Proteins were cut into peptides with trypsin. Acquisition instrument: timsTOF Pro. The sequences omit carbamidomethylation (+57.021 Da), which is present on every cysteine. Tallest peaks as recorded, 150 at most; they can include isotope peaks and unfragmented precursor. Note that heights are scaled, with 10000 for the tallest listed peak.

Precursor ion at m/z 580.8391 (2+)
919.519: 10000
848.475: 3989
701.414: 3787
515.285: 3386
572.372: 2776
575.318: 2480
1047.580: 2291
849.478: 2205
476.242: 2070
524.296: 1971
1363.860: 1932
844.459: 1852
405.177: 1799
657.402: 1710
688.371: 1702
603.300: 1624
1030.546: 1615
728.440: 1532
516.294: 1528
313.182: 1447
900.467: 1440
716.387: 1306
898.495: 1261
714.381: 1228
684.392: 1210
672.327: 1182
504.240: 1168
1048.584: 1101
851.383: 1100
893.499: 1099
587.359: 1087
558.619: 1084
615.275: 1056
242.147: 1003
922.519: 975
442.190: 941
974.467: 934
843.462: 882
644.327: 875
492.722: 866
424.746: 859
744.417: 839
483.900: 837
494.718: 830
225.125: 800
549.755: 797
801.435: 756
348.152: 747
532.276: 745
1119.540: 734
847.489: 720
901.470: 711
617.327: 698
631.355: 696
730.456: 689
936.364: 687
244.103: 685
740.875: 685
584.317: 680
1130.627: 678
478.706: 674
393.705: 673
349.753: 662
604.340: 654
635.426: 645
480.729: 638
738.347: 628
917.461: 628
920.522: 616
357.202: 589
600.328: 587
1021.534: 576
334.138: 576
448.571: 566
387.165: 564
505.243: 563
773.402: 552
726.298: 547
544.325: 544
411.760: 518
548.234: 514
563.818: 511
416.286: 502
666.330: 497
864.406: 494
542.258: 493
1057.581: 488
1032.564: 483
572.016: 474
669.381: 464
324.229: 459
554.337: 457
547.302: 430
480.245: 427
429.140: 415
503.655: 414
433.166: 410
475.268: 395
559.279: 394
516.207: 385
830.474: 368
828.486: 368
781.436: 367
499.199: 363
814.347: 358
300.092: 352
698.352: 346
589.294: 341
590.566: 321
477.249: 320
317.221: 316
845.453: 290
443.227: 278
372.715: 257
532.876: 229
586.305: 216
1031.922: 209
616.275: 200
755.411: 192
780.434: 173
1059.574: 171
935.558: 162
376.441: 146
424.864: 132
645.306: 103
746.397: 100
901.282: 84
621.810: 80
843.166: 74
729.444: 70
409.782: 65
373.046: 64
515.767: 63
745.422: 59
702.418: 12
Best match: LQAFEGVVIGK
Estimated probability: 99%
Modified residues: none
Precursor mass error: +3.0 ppm
Matched intensity: 39%
Cleavages seen: 7 of 10
Neutral mass: 1159.664 Da
Residues whose order the peaks leave open: G6-V7, I9-K11
Labelled peaks: 919.52 y9, 848.48 y8, 701.41 y7, 515.29 y10-H2O²⁺, 572.37 y6, 1047.58 y10, 849.48 y8 isotope, 524.30 y10²⁺, 844.46 b8, 405.18 internal AFEG, 1030.55 y10-NH3, 313.18 b3, 684.39 y7-NH3, 1048.58 y10 isotope, 242.15 b2, 424.75 y8²⁺, 225.13 b2-NH3, 348.15 internal AFE, 920.52 y9 isotope, 334.14 internal FEG, 416.29 y4, 830.47 y8-H2O, 589.29 b5, 317.22 y3, 443.23 b4-NH3, 702.42 y7 isotope